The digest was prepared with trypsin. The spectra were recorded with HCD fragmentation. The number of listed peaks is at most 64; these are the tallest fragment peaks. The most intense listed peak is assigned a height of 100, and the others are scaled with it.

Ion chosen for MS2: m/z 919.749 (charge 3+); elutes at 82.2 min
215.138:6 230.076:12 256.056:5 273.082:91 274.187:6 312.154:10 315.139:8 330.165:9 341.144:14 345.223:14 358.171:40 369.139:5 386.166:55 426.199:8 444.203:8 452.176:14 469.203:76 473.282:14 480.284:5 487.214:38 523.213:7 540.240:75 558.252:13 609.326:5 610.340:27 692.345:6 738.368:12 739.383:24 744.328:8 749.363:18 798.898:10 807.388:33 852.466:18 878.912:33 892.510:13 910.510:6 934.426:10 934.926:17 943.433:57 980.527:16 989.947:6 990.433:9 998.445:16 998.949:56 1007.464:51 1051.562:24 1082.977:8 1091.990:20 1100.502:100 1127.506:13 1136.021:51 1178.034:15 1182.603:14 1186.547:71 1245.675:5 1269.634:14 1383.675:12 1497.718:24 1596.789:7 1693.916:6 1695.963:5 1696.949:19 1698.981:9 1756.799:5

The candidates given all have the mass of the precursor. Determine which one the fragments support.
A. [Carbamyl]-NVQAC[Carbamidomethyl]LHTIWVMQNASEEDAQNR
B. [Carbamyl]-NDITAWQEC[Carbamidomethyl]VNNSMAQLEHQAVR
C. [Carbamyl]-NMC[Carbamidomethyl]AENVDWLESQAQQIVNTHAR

[Carbamyl]-NDITAWQEC[Carbamidomethyl]VNNSMAQLEHQAVR, candidate B.

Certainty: 0.99
Interpreted peaks: y(18)++ = 1100.502, b(2) = 273.082, b(4)-H2O = 469.203, b(5)-H2O = 540.240, y(20)++ = 1186.547, y(16)++ = 943.433, y(17)-NH3++ = 998.949, b(3) = 386.166, y(17)++ = 1007.464, y(19)++ = 1136.021, a(3) = 358.171, b(4) = 487.214, y(15)++ = 878.912, y(5) = 610.340, y(6) = 739.383, y(9) = 1051.562, y(13) = 1497.718, y(18)-NH3++ = 1091.990, y(13)++ = 749.363, y(7) = 852.466, y(16)-NH3++ = 934.926, y(8) = 980.527, y(20)-NH3++ = 1178.034, y(4) = 473.282, y(11) = 1269.634, y(10) = 1182.603, y(3) = 345.223, b(5) = 558.252, y(19)-NH3++ = 1127.506, y(12) = 1383.675, internal-DIT-H2O = 312.154, y(16)-H2O++ = 934.426, y(14)++ = 798.898, internal-DIT = 330.165, b(6) = 744.328, y(14) = 1596.789, internal-IT = 215.138, y(12)++ = 692.345, y(2) = 274.187, b(3)-NH3 = 369.139, b(2)-NH3 = 256.056